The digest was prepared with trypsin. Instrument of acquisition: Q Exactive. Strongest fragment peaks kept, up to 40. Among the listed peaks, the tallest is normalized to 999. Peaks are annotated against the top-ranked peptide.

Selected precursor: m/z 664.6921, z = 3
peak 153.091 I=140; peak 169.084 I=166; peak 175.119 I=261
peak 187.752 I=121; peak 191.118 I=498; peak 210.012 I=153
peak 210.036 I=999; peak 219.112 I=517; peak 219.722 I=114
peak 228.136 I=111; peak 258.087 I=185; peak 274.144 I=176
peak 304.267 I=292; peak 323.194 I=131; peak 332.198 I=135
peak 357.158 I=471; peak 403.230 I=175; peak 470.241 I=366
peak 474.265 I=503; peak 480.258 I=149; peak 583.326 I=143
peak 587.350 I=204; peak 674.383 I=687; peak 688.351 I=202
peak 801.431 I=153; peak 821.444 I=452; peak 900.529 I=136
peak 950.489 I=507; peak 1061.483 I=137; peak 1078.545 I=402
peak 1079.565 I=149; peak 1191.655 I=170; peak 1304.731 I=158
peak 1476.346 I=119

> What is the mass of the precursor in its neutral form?
Computed: 1991.054 Da. Method: (m/z − 1.00728) × 3.

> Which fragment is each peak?
y1 +R at 175.119 | y3 +VE at 403.230 | y4 +A at 474.265 | y5 +L at 587.350 | y6 +S at 674.383 | y7 +F at 821.444 | y8 +E at 950.489 | y9 +Q at 1078.545 | y10 +L at 1191.655 | y11 +L at 1304.731 | b2 +AF at 219.112 | b3 +L at 332.198 | b6 +PC[Carbamidomethyl]V at 688.351 | b7 +L at 801.431 | a2 at 191.118 | internal-PC[Carbamidomethyl]V at 357.158 | internal-LPC[Carbamidomethyl]V at 470.241 | internal-PC[Carbamidomethyl]VLL at 583.326

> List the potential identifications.
1. AFLPC[Carbamidomethyl]VLLQEFSLAVER (prob. 0.99)

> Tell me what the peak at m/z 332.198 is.
At m/z 332.198 the ion is b3, which denotes the first 3 residues (AFL), charge 1+.

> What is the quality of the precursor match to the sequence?
Theoretical m/z 664.6923; mass error -0.3 ppm.

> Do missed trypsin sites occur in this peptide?
Zero missed sites.